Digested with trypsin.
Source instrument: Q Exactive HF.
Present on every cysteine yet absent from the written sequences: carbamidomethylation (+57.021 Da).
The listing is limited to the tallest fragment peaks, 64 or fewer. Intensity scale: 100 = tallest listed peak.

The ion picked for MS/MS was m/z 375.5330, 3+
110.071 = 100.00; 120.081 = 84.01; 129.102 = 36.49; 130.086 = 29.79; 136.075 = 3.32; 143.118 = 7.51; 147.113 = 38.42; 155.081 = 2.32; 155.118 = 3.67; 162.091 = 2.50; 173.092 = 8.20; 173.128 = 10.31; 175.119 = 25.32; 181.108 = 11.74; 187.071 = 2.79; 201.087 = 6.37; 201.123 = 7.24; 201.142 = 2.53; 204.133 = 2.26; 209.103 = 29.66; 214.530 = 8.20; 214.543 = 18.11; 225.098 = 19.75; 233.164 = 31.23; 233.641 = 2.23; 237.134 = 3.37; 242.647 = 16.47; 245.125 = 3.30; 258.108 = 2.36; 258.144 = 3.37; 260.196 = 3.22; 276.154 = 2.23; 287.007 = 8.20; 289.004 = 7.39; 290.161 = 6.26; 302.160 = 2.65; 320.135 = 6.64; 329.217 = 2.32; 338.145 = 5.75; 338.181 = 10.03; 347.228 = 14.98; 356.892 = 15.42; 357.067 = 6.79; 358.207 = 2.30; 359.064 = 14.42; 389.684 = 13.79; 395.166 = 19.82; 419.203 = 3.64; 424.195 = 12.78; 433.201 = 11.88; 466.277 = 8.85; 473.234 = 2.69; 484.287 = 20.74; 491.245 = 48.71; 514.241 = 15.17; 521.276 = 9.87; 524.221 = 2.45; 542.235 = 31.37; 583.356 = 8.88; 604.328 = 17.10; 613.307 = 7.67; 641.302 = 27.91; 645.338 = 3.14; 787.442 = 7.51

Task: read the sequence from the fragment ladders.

Precursor m/z 375.5330 at 3+ works out to 1123.577 Da neutral mass.

y ladder from the C-terminus, baseline water + proton = 19.018:
y1 147.113: +128.095 = K
y2 260.196: +113.083 = L/I
y3 347.228: +87.032 = S
y4 484.287: +137.059 = H
y5 583.356: +99.069 = V
y7 787.442: +204.086 = maybe F + G; order not shown
Subtracting the last y ion from MH+: 337.14 = an unassigned stretch

Reading the b ions from the N-terminus, with a proton (1.007) as the start:
b2 209.103: +208.096 = maybe A + H; order not shown
b3 338.145: +129.042 = E
b4 395.166: +57.021 = G
b5 542.235: +147.069 = F
b6 641.302: +99.067 = V

Sequence with mass gaps: [gap 208.096]EGFVHSLK. Leu and Ile weigh the same, so both are written L.

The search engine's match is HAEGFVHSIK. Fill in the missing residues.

HA weighs 208.096, for the gap of 208.096.
The peptide's calculated mass is 1123.577 Da.

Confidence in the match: 0.99
Matched peaks: 110.071 H immonium, 120.081 F immonium, 129.102 y1-H2O, 130.086 y1-NH3, 147.113 y1, 173.092 internal AE-CO, 173.128 internal SI-CO, 181.108 a2, 187.071 internal EG, 201.087 internal AE, 201.123 internal SI, 209.103 b2, 225.098 internal HS, 233.641 y4-H2O++, 237.134 internal VH, 242.647 y4++, 258.108 internal AEG, 260.196 y2, 320.135 b3-H2O, 329.217 y3-H2O, 338.145 b3, 338.181 internal HSI, 347.228 y3, 389.684 b7++, 395.166 b4, 424.195 b8-H2O++, 433.201 b8++, 466.277 y4-H2O, 484.287 y4, 514.241 a5, 524.221 b5-H2O, 542.235 b5, 583.356 y5, 613.307 a6, 641.302 b6, 787.442 y7